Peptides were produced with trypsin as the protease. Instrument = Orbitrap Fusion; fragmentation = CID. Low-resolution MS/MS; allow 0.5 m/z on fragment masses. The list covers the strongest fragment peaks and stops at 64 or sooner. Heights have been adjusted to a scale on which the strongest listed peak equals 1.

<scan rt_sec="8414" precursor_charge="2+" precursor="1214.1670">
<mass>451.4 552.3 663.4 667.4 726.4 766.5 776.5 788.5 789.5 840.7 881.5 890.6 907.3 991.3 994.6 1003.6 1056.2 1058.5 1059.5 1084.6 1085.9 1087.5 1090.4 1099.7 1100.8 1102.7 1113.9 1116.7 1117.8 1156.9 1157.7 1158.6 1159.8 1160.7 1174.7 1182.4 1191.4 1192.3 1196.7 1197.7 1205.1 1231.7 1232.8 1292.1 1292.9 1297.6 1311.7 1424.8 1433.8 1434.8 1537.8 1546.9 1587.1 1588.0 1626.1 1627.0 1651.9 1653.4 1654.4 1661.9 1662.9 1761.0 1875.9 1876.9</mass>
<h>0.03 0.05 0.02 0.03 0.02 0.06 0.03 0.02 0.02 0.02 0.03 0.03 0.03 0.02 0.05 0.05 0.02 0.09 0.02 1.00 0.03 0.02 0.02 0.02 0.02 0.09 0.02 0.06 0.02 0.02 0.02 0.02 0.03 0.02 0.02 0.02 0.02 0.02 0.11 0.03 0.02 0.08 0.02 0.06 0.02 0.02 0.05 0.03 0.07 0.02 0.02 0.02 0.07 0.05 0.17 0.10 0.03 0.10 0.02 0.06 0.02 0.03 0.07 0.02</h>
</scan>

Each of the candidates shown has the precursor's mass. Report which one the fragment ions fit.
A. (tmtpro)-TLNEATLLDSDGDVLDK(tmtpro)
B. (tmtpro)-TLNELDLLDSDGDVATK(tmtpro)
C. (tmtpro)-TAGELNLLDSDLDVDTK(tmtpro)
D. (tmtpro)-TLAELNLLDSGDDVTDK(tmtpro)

Best fit: C
Tally of matched b and y ions: 2 for A, 4 for B, 22 for C and 8 for D.

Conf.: 0.99
Identified fragments: 451.4 y1; 552.3 y2; 663.4 b4; 667.4 y3; 766.5 y4; 776.5 b5; 881.5 y5; 890.6 b6; 994.6 y6; 1003.6 b7; 1099.7 b8-NH3; 1116.7 b8; 1117.8 b8 13C; 1196.7 y8; 1197.7 y8 13C; 1231.7 b9; 1232.8 b9 13C; 1311.7 y9; 1424.8 y10; 1433.8 b11; 1434.8 b11 13C; 1546.9 b12; 1651.9 y12; 1661.9 b13; 1662.9 b13 13C; 1761.0 b14